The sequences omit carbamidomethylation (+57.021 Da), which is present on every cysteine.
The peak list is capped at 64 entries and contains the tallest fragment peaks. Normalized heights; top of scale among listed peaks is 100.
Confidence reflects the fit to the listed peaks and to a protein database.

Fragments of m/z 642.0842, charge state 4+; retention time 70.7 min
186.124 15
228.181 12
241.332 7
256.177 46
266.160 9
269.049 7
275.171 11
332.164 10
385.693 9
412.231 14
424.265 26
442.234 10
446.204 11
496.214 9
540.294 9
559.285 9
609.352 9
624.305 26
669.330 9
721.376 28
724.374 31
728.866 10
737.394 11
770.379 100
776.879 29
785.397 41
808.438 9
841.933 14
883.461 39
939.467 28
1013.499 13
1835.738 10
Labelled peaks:
y2	275.171
y3	412.231
y4	540.294
y5	669.330
y6	770.379
y6++	385.693
y7	883.461
y7++	442.234
y12++	721.376
b2	256.177
b4	424.265
b6	609.352
b7	724.374
b9	939.467
b15++	785.397
b16++	841.933
b15-NH3++	776.879
a2	228.181
internal GK	186.124
internal HK	266.160
internal PAYN	446.204
internal TEQH	496.214
internal PAYNI	559.285
Assignment: RVPAGQDSQGKPAYNIITEQHKQ
Posterior probability: 99%
Close rivals: -
Modified residues: none
Taxon: Caenorhabditis elegans
Precursor neutral mass: 2564.308 Da
Order not fixed by the main ion series: R1-V2, P3-A4, G5-Q6, S8-Q9, G10-K11, P12-N15, K22-Q23

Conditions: The sample was obtained from Caenorhabditis elegans. The protein sample was treated with trypsin for digestion. Fragmentation: HCD; instrument: Q Exactive HF.